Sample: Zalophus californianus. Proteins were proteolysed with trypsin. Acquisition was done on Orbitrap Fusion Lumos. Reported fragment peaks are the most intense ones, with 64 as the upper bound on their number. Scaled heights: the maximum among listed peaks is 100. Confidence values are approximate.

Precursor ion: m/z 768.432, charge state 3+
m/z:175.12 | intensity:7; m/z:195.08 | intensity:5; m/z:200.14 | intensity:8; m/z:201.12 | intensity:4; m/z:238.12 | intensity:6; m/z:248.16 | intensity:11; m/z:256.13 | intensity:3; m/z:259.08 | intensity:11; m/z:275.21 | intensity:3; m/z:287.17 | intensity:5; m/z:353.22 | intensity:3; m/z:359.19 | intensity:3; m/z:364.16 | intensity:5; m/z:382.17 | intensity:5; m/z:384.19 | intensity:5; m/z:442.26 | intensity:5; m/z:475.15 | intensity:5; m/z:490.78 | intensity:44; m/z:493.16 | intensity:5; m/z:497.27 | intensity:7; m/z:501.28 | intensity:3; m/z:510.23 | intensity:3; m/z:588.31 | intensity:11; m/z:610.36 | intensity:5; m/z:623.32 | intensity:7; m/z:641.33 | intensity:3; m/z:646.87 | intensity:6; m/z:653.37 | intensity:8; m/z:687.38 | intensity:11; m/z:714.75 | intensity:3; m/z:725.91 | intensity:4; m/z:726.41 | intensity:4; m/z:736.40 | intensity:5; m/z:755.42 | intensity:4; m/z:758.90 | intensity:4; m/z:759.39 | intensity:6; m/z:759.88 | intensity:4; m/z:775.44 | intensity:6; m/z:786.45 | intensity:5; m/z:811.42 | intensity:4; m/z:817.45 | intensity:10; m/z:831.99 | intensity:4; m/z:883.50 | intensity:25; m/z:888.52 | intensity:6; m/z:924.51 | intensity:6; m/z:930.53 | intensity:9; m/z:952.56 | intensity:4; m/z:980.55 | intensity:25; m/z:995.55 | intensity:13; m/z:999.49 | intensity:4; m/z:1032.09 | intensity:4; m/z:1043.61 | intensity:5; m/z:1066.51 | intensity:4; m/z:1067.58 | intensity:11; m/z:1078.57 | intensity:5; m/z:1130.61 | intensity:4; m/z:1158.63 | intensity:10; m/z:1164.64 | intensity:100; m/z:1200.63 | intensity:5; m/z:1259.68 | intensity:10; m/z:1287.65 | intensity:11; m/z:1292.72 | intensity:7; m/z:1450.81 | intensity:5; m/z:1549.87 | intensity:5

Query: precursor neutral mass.
The value is 2302.274 Da, the product of (m/z − 1.00728) and 3.

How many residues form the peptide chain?
Length: 24 residues.

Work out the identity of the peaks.
| m/z | ion |
|---|---|
| 175.12 | y1 |
| 501.28 | y5 |
| 588.31 | y6 |
| 687.38 | y7 |
| 786.45 | y8 |
| 883.50 | y9 |
| 442.26 | y9(2+) |
| 980.55 | y10 |
| 490.78 | y10(2+) |
| 1067.58 | y11 |
| 1164.64 | y12 |
| 1292.72 | y13 |
| 646.87 | y13(2+) |
| 1450.81 | y15 |
| 725.91 | y15(2+) |
| 1549.87 | y16 |
| 775.44 | y16(2+) |
| 831.99 | y17(2+) |
| 888.52 | y18(2+) |
| 952.56 | y19(2+) |
| 641.33 | b7 |
| 930.53 | b20(2+) |
| 382.17 | b5-H2O |
| 510.23 | b6-H2O |
| 623.32 | b7-H2O |
| 736.40 | b8-H2O |
| 653.37 | b14-H2O(2+) |
| 200.14 | internal AK |
| 238.12 | internal PGT-H2O |
| 256.13 | internal PGT |
| 287.17 | internal SAK |
| 384.19 | internal PGTQ |
| 497.27 | internal PGTQL |
| 610.36 | internal PGTQLI |
| 726.41 | y15(2+) 13C |

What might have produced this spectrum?
- SGPGTQLIVSAKPSPPVVSGPTAR (0.99)
Probable co-eluting peptide: RPWNVASLAYETK, charge 2, m/z 767.91; its peaks: y2 248.16, b7 811.42, b8 924.51, b9 995.55, b11 1287.65